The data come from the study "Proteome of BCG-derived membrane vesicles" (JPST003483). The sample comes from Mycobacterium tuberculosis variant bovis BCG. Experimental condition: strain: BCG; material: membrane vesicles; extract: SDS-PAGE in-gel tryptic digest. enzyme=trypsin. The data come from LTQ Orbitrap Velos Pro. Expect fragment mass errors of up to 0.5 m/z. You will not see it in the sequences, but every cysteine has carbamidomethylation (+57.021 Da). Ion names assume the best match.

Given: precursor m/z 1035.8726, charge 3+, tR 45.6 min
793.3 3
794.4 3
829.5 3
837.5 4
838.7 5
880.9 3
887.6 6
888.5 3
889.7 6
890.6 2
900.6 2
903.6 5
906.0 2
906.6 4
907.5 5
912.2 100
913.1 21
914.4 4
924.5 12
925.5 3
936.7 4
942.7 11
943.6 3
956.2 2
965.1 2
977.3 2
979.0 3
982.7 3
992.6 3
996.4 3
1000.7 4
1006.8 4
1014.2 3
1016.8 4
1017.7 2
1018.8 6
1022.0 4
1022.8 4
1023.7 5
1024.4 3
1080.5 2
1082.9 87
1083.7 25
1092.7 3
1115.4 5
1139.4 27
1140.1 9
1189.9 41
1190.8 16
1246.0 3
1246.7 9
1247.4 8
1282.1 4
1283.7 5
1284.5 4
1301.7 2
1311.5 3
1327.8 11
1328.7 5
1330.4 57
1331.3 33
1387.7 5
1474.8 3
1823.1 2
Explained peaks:
912.2,y16^2
1082.9,y19^2
1330.4,y24^2
1189.9,y21^2
1139.4,y20^2
924.5,b10-H2O
942.7,b10
1327.8,y12
1246.7,y22^2
1328.7,y12 13C
1283.7,b13
903.6,y8
1016.8,y9
1284.5,b13 13C
829.5,b9
943.6,b10 13C
1017.7,y9 13C
1823.1,y16
1301.7,b25^2
Rank 1: SASSNPALTLPEDPREIPDVISQALSELR [90%]
Modified residues: none | Formula: C133H221N37O48 | Precursor error: -1.0 ppm | Intensity explained: 61% | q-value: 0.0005 | Organism: Mycobacterium tuberculosis | Precursor neutral mass: 3104.596 Da | Order taken from the database: S1-N5, P6-A7, P11-D13, P14-I17, P18-V20, S22-L25, S26-R29